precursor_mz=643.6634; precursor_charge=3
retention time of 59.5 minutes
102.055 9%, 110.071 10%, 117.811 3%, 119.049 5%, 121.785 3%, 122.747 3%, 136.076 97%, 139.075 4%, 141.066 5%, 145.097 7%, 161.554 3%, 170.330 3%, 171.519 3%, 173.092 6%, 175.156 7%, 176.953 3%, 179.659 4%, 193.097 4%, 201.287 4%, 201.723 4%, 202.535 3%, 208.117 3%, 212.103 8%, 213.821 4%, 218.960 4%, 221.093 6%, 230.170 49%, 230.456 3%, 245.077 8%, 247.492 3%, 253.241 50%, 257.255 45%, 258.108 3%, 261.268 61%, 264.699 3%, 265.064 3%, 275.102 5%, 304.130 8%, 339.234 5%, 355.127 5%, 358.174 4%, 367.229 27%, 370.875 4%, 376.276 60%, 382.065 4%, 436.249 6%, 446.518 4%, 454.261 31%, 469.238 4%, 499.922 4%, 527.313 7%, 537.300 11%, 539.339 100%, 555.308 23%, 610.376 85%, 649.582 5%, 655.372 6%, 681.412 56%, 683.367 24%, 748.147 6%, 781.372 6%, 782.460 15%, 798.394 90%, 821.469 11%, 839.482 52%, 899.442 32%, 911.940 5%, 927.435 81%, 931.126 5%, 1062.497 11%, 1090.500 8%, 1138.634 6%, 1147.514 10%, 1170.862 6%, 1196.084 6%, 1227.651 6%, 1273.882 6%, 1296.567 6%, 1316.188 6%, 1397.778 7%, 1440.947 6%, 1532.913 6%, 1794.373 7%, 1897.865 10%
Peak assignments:
- 102.055: E immonium
- 110.071: H immonium
- 136.076: Y immonium
- 145.097: int(TA-CO)
- 173.092: int(TA)
- 193.097: int(YG-CO)
- 221.093: int(YG)
- 230.170: whole tag
- 245.077: int(DE)
- 339.234: a1
- 367.229: b1
- 376.276: y1
- 436.249: b2-H2O
- 454.261: b2
- 527.313: a3
- 537.300: b3-H2O
- 539.339: y2
- 555.308: b3
- 610.376: y3
- 655.372: a4
- 681.412: y4
- 683.367: b4
- 781.372: b5-NH3
- 782.460: y5
- 798.394: b5
- 821.469: y6-H2O
- 839.482: y6
- 899.442: a6
- 927.435: b6
- 1090.500: b7
- 1147.514: b8
Putative peptide: [TMT6plex]-HSTQDEYGTAAYK[TMT6plex]
Posterior probability: 99%
Calculated mass: 1927.9682 Da
Mass error: +0.1 ppm
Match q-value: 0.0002
Taxon: Mytilus galloprovincialis
Observed mass: 1927.968 Da

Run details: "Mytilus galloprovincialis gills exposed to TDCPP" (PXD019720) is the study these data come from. The sample is from Mytilus galloprovincialis. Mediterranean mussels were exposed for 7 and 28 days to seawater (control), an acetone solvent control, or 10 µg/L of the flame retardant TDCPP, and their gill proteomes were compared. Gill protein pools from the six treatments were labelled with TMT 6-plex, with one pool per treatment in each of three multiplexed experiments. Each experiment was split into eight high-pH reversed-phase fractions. Sample conditions: run type: fraction series; material: gills; mixed conditions: control, solvent control (acetone) and TDCPP 10 µg/L at 7 and 28 days; extract: high pH reversed-phase peptide fraction; fraction: fraction 7. Digestion of the proteins employed trypsin. Which instrument? LTQ Orbitrap Elite.